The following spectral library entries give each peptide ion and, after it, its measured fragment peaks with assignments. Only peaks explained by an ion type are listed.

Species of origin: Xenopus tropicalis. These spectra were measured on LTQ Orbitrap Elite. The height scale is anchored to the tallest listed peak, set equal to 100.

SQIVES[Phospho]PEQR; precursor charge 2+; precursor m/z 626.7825
102.055 21 imm(E)
175.119 9 y1
216.097 100 b2
303.175 8 y2
312.152 6 b3-NH3
329.180 12 b3
529.269 21 y4
598.291 6 y5-H3PO4
727.330 24 y6-H3PO4
826.397 30 y7-H3PO4
924.370 6 y7
939.474 33 y8-H3PO4
1037.468 8 y8
Assignment confidence: confident, 99%

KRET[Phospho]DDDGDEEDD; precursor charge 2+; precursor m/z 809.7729
134.045 100 y1
173.056 11 int. DG
217.082 9 int. DE-CO
227.067 22 int. DE-H2O
231.061 39 y2-H2O
241.081 40 int. EE-H2O
245.077 44 int. DE
249.072 100 y2
259.093 41 int. EE
268.176 10 b2-NH3
285.203 31 b2
288.085 10 int. DDG
302.102 7 int. GDE
356.110 39 int. DEE-H2O
360.104 14 y3-H2O
374.121 31 int. DEE
378.118 11 y3
414.247 11 b3
421.686 8 b7-H3PO4^2+
431.143 8 int. GDEE
489.146 13 y4-H2O
497.284 90 b4-H3PO4
499.194 9 b8^2+
507.709 76 b9-H3PO4^2+
547.695 7 b9-H2O^2+
548.192 12 b9-NH3^2+
556.699 80 b9^2+
572.228 50 b10-H3PO4^2+
595.267 26 b4
612.217 10 b10-H2O^2+
612.311 38 b5-H3PO4
612.721 15 b10-NH3^2+
621.217 62 b10^2+
636.753 29 b11-H3PO4^2+
637.258 32 b11-H3PO4^2+ 13C
661.197 25 y6-H2O
685.753 32 b11^2+
694.265 57 b12-H3PO4^2+
710.293 12 b5
727.338 47 b6-H3PO4
734.260 8 b12-H2O^2+
743.254 47 b12^2+
760.788 53 parent-H3PO4^2+
761.289 62 parent-H3PO4^2+ 13C
776.218 10 y7-H2O
800.764 10 parent-H2O^2+
801.274 11 parent-NH3^2+
825.326 41 b6
842.366 72 b7-H3PO4
899.389 35 b8-H3PO4
940.336 58 b7
997.384 15 b8
1014.411 87 b9-H3PO4
1094.362 8 b9-H2O
1112.391 47 b9
1143.458 60 b10-H3PO4
1241.434 31 b10
1272.503 16 b11-H3PO4
Assignment confidence: confident, 99%

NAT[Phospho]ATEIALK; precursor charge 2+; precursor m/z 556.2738
84.045 35 imm(E-H2O)
84.081 99 imm(K-NH3)
86.097 86 imm(L/I)
87.055 14 a1
102.055 12 imm(E)
129.102 100 y1-H2O
130.086 50 y1-NH3
147.113 60 y1
155.080 9 int. AT-H2O
158.092 79 a2
169.060 10 b2-NH3
173.094 8 int. AT
186.087 39 b2
260.196 28 y2
269.123 27 b3-H3PO4
331.233 43 y3
444.316 13 y4
573.352 10 y5
674.402 28 y6
745.441 41 y7
828.479 65 y8-H3PO4
Assignment confidence: confident, 99%

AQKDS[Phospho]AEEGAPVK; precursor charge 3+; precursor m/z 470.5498
101.071 4 imm(Q)
102.055 54 imm(E)
129.066 3 int. GA
129.102 72 y1-H2O
130.086 29 y1-NH3
147.113 55 y1
169.133 24 int. PV-CO
182.092 3 b2-H2O
183.076 25 b2-NH3
197.129 19 int. PV
200.102 19 b2
226.118 15 int. GAP
241.081 9 int. EE-H2O
244.129 8 int. KD
246.181 11 y2
259.093 3 int. EE
325.222 4 y3-H2O
343.233 100 y3
355.161 9 int. EGAP
372.189 3 int. QKD
414.271 8 y4
556.780 9 y11-H3PO4^2+
582.325 19 y6-H2O
583.279 15 b6-H3PO4
597.259 3 y11-NH3^2+
600.334 43 y6
605.767 3 y11^2+
711.359 10 y7-H2O
712.324 10 b7-H3PO4
729.372 11 y7
984.453 12 y10-H3PO4
985.468 3 y10-H3PO4 13C
Assignment confidence: confident, 99%